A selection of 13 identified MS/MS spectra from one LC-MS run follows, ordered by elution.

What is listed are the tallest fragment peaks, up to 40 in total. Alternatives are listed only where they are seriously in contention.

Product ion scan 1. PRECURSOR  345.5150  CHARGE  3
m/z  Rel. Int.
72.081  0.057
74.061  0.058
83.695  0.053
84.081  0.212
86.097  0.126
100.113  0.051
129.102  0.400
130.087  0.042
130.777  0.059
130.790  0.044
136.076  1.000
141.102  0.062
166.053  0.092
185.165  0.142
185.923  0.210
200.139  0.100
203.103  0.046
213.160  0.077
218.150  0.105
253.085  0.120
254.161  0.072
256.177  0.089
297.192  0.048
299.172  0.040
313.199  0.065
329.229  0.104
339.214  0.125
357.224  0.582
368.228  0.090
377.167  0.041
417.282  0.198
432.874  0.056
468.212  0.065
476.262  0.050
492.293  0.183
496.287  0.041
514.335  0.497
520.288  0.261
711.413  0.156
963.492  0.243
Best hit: APRIESKSM(+15.99) (prob. 90%)
Calculated mass: 1033.5226 Da; Bond coverage: 4 of 8; Protein: Sorting nexin-2 (SNX2, O60749); Location: 110-118
Fragment assignments:
166.05  y1
253.09  y2
468.21  y4
963.49  y8
141.10  a2
84.08  imm(K-NH3)
86.10  imm(L/I)
Another precursor seems to contribute: RVTYPAKAK/3 at m/z 345.21, with y2 218.15, b2 256.18, b3 357.22, y4 417.28, y5 514.34, b4 520.29

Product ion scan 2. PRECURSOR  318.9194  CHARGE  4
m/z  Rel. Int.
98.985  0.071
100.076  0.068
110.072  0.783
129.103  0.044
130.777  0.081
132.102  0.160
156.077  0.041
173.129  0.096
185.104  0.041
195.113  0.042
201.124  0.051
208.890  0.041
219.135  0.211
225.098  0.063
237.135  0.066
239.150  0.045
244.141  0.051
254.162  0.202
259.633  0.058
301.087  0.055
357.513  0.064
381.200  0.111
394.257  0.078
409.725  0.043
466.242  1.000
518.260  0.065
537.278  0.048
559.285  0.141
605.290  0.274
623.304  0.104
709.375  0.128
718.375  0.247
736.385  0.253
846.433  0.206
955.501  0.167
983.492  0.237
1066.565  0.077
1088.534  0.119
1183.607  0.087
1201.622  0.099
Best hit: APRPDSRHHSL (prob. 90%)
Calculated mass: 1271.6483 Da; Bond coverage: 4 of 10; Protein: tRNA-splicing endonuclease subunit Sen34 (TSEN34, Q9BSV6); Location: 71-81
Fragment assignments:
132.10  y1
219.14  y2
736.39  y6
1201.62  y10
537.28  b5
201.12  y2-H2O
718.38  y6-H2O
1183.61  y10-H2O
381.20  internal-SRH
466.24  internal-PRPD
518.26  internal-SRHH
709.38  internal-PRPDSR
110.07  imm(H)

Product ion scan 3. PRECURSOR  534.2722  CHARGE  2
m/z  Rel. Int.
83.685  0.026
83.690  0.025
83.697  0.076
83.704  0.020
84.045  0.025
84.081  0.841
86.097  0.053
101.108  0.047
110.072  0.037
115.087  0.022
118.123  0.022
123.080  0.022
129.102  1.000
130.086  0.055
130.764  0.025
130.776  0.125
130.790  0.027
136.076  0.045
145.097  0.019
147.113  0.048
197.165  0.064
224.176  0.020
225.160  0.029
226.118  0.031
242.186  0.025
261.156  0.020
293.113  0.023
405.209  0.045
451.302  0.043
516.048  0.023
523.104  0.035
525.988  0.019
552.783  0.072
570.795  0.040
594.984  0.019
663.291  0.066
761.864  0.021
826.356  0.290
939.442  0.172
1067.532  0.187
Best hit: KLYEEGSNK (prob. 99%)
Calculated mass: 1066.5295 Da; Bond coverage: 6 of 8; Protein: Proteasome subunit alpha type-3 (PSMA3, P25788); Location: 57-65
Fragment assignments:
147.11  y1
261.16  y2
405.21  y4
663.29  y6
826.36  y7
939.44  y8
242.19  b2
129.10  y1-H2O
130.09  y1-NH3
224.18  b2-H2O
225.16  b2-NH3
101.11  a1
1067.53  prec
84.05  imm(E-H2O)
84.08  imm(K-NH3)
86.10  imm(L/I)
136.08  imm(Y)

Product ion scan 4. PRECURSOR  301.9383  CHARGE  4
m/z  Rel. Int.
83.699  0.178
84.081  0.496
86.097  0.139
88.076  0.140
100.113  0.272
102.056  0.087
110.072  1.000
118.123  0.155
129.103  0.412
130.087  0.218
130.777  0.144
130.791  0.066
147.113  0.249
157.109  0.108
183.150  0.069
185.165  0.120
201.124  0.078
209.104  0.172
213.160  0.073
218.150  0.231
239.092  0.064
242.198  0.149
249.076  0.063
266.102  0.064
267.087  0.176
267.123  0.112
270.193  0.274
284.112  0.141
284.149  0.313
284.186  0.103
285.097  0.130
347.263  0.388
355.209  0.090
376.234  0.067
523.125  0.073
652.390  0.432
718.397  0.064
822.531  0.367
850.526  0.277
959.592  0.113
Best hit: RIPERVVHAK (prob. 99%)
Calculated mass: 1203.7200 Da; Bond coverage: 6 of 9
Fragment assignments:
147.11  y1
218.15  y2
355.21  y3
270.19  b2
652.39  b5
376.23  b6++
850.53  b7
129.10  y1-H2O
130.09  y1-NH3
201.12  y2-NH3
242.20  a2
822.53  a7
209.10  internal-HA
718.40  internal-PERVVH
84.08  imm(K-NH3)
86.10  imm(L/I)
102.06  imm(E)
110.07  imm(H)

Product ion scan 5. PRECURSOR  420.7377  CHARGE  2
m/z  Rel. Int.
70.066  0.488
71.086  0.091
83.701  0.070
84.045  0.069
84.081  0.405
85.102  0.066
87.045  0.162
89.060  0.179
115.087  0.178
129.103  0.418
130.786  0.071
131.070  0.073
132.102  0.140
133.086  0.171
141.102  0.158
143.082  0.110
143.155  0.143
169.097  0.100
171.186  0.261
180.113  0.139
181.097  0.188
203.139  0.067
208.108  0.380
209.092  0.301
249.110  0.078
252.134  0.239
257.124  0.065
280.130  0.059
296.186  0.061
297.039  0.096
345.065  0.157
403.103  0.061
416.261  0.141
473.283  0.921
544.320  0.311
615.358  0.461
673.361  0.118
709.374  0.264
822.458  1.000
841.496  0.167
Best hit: QPAAGGRAL (prob. 90%) or QPAAGGARI (prob. 10%)
Calculated mass: 839.4613 Da; Bond coverage: 6 of 8; Protein: POLG alternative reading frame (POLGARF, A0A3B3IS91); Location: 243-251
Fragment assignments (best match):
132.10  y1
203.14  y2
416.26  y4
473.28  y5
544.32  y6
615.36  y7
709.37  b8
208.11  b2-H2O
209.09  b2-NH3
280.13  b3-NH3
115.09  internal-AA-CO
141.10  internal-PA-CO
143.08  internal-AA
169.10  internal-PA
257.12  internal-AAGG
70.07  imm(P)
84.05  imm(Q-NH3)

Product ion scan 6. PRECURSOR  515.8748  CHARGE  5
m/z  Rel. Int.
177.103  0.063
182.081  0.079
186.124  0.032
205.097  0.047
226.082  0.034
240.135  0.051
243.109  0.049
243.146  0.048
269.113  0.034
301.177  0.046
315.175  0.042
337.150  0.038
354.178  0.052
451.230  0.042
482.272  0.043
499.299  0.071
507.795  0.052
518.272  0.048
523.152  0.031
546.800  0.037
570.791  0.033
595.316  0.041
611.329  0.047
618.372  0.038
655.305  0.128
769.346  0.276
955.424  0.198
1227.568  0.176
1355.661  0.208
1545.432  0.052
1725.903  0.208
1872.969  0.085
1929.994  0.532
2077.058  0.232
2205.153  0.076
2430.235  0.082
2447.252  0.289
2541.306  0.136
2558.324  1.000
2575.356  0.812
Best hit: KNQKFGFGGKKKGSKWNTRESY (prob. 99%)
Calculated mass: 2574.3455 Da; Bond coverage: 15 of 21; Protein: Probable rRNA-processing protein EBP2 (EBNA1BP2, Q99848); Location: 244-265
Fragment assignments:
182.08  y1
269.11  y2
655.31  y5
769.35  y6
955.42  y7
1227.57  y10
1355.66  y11
1725.90  y15
1872.97  y16
1929.99  y17
2077.06  y18
2205.15  y19
2447.25  y21
243.15  b2
499.30  b4
546.80  b10++
2430.24  y21-NH3
354.18  b3-NH3
177.10  b3-H2O++
482.27  b4-NH3
315.18  b5-NH3++
2575.36  prec
186.12  internal-GK
205.10  internal-FG
243.11  internal-NQ
518.27  internal-NQKF

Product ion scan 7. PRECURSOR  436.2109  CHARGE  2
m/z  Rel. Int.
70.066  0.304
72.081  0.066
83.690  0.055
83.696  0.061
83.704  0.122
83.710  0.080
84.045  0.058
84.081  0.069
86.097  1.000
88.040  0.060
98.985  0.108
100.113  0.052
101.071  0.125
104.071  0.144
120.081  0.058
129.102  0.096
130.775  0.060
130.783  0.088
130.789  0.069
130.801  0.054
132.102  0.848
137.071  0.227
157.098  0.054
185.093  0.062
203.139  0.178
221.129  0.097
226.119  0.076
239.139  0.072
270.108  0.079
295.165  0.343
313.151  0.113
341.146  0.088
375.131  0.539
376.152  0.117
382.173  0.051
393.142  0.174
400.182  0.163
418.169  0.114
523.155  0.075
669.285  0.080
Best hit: SPQSPGDAL (prob. 99%)
Calculated mass: 870.4083 Da; Bond coverage: 5 of 8; Protein: Zinc finger RNA-binding protein (ZFR, Q96KR1); Location: 960-968
Fragment assignments:
132.10  y1
203.14  y2
185.09  b2
313.15  b3
400.18  b4
669.29  b7
382.17  b4-H2O
157.10  a2
226.12  internal-PQ
270.11  internal-PGD
341.15  internal-PGDA
70.07  imm(P)
84.05  imm(Q-NH3)
86.10  imm(L/I)
88.04  imm(D)
101.07  imm(Q)

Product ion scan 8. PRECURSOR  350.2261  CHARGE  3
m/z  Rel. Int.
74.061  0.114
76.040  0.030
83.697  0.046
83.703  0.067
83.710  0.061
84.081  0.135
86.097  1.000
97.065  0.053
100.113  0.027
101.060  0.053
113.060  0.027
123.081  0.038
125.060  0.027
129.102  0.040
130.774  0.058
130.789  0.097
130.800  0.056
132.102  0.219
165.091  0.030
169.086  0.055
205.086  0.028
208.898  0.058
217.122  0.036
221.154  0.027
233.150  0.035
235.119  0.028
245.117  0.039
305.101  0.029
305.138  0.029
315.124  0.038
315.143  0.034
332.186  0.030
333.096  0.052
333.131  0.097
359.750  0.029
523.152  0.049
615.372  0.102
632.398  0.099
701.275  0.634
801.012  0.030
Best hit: KIRPHIATL (prob. 90%)
Calculated mass: 1047.6553 Da; Bond coverage: 3 of 8; Protein: Pumilio homolog 1 (PUM1, Q14671); Location: 1143-1151
Fragment assignments:
132.10  y1
233.15  y2
632.40  b5
615.37  b5-NH3
74.06  imm(T)
84.08  imm(K-NH3)
86.10  imm(L/I)

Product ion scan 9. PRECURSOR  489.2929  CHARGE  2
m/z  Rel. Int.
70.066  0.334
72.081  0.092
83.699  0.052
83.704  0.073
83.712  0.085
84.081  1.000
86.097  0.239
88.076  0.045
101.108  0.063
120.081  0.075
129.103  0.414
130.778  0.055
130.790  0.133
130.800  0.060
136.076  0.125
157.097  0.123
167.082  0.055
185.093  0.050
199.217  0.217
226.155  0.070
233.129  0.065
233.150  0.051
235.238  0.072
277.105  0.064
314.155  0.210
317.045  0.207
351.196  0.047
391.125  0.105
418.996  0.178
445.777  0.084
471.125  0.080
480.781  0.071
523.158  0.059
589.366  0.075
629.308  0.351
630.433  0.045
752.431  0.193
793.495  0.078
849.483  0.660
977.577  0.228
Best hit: KPYIRTSL (prob. 90%)
Calculated mass: 976.5706 Da; Bond coverage: 3 of 7; Protein: Iron-responsive element-binding protein 2 (IREB2, P48200); Location: 539-546
Fragment assignments:
589.37  y5
752.43  y6
849.48  y7
226.16  b2
101.11  a1
480.78  prec-NH3++
977.58  prec
70.07  imm(P)
84.08  imm(K-NH3)
86.10  imm(L/I)
136.08  imm(Y)

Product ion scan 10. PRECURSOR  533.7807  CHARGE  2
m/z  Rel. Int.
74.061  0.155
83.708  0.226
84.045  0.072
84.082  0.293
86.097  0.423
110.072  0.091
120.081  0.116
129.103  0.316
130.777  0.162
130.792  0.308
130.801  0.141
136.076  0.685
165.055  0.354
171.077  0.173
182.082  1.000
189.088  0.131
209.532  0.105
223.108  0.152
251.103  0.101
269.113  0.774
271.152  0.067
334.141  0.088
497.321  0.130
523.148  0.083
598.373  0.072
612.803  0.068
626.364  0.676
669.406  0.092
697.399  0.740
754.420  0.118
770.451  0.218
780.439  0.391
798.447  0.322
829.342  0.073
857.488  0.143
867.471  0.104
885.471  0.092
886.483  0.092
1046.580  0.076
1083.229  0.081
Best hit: NRLLEATSY (prob. 99%)
Calculated mass: 1065.5455 Da; Bond coverage: 6 of 8; Protein: Lysine-specific histone demethylase 1A (KDM1A, O60341); Location: 383-391
Fragment assignments:
182.08  y1
269.11  y2
271.15  b2
497.32  b4
626.36  b5
697.40  b6
798.45  b7
251.10  y2-H2O
780.44  b7-H2O
867.47  b8-H2O
669.41  a6
770.45  a7
171.08  internal-TS-H2O
189.09  internal-TS
74.06  imm(T)
84.05  imm(E-H2O)
86.10  imm(L/I)
136.08  imm(Y)

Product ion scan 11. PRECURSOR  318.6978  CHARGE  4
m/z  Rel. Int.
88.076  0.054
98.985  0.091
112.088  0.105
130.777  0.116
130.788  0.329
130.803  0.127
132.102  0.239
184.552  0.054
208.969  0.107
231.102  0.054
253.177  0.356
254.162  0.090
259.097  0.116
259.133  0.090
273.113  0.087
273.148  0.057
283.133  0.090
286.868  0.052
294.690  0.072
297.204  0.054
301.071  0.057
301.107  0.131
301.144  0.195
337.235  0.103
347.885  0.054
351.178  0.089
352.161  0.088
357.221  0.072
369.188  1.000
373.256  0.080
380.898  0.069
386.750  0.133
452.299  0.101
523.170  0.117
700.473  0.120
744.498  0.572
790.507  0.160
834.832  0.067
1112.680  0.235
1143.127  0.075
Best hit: RPDKRFRLAL (prob. 90%)
Calculated mass: 1270.7622 Da; Bond coverage: 4 of 9; Protein: DDB1- and CUL4-associated factor 7 (DCAF7, P61962); Location: 27-36
Fragment assignments:
132.10  y1
452.30  y7++
254.16  b2
369.19  b3
357.22  b8+++
380.90  b9+++
351.18  b3-H2O
352.16  b3-NH3
112.09  imm(R-NH3)

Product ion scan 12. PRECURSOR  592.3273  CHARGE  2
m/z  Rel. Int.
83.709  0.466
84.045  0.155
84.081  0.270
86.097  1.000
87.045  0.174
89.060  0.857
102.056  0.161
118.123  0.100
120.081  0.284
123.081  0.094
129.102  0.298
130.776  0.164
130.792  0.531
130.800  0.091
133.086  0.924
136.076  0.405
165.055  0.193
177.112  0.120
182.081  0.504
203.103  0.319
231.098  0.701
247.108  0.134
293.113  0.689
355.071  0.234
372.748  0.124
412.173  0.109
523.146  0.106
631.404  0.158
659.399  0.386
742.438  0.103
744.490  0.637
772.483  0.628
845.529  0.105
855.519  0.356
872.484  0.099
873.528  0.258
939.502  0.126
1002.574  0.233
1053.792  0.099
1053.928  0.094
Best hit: KRLNFITEY (prob. 99%)
Calculated mass: 1182.6397 Da; Bond coverage: 4 of 8; Protein: LIM domain kinase 1 (LIMK1, P53667); Location: 407-415
Fragment assignments:
182.08  y1
412.17  y3
659.40  b5
772.48  b6
873.53  b7
1002.57  b8
293.11  y2-H2O
855.52  b7-H2O
631.40  a5
744.49  a6
84.05  imm(E-H2O)
84.08  imm(K-NH3)
86.10  imm(L/I)
102.06  imm(E)
120.08  imm(F)
136.08  imm(Y)

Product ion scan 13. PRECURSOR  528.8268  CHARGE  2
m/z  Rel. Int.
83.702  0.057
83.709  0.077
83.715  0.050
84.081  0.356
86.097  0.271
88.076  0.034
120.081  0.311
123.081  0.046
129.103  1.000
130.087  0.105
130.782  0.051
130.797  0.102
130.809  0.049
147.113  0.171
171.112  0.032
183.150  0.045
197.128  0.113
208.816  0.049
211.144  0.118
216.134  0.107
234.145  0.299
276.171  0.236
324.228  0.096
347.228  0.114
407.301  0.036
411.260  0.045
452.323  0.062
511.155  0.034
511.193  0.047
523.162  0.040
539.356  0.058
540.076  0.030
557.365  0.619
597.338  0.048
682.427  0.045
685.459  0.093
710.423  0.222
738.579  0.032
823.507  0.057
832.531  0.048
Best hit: (-17.03)-QIFKPIISK (prob. 99%)
Calculated mass: 1055.6379 Da; Bond coverage: 7 of 8; Protein: Histone deacetylase 2 (HDAC2, Q92769); Location: 240-248
Fragment assignments:
147.11  y1
234.15  y2
347.23  y3
557.37  y5
685.46  y6
832.53  y7
597.34  b5
710.42  b6
823.51  b7
129.10  y1-H2O
130.09  y1-NH3
216.13  y2-H2O
539.36  y5-H2O
197.13  a2
682.43  a6
183.15  internal-PI-CO
211.14  internal-PI
276.17  internal-FK
324.23  internal-PII
411.26  internal-PIIS
452.32  internal-KPII
84.08  imm(K-NH3)
86.10  imm(L/I)
120.08  imm(F)

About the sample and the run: The sample was sourced from Homo sapiens. Experimental condition: material: leukemic blasts; clinical group: acute myeloid leukemia; extract: MHC class I peptides. Digestion: none; peptides measured without protease treatment. The peptides were measured on Q Exactive HF.